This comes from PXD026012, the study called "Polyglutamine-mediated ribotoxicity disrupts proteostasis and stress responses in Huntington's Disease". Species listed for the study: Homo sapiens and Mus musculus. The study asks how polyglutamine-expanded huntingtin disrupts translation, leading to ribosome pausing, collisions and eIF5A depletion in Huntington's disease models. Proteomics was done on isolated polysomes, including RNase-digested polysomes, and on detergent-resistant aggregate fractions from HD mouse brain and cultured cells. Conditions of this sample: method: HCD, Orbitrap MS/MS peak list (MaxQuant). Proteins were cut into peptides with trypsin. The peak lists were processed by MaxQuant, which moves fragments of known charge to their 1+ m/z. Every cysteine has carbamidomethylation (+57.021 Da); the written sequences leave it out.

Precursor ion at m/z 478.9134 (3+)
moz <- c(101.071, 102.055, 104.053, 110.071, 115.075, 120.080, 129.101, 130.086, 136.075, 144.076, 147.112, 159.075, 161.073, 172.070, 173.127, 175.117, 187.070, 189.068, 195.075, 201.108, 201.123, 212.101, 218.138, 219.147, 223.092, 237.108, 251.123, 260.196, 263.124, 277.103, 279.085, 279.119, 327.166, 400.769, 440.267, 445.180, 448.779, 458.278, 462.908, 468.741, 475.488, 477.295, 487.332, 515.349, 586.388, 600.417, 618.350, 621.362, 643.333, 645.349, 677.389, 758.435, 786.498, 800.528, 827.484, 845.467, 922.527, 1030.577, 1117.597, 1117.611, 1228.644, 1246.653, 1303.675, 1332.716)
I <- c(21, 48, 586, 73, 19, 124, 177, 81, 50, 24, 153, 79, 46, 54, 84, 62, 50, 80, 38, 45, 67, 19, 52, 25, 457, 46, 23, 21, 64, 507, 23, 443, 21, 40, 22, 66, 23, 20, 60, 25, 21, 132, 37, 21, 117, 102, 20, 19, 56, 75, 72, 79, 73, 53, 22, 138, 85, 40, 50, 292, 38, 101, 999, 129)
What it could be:
- MGESDDSILRLAK: secure, 99%
Modified residues: none | Formula: C59H103N17O22S | Bonds covered: 9 of 12 | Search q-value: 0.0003 | Order not shown by the fragments: S7-I8, R10-A12
Fragment assignments: 102.055 = imm E, 104.053 = imm M, 129.101 = y1-18, 130.086 = y1-17, 147.112 = y1, 159.075 = int. GE-28, 161.073 = a2, 187.070 = int. GE, 189.068 = b2, 201.123 = y2-17, 400.769 = y7^2, 458.278 = y8^2, 487.332 = y4, 600.417 = y5, 643.333 = y12-18^2, 800.528 = y7, 1030.577 = y9, 1117.611 = y10, 1228.644 = y11-18, 1246.653 = y11, 1303.675 = y12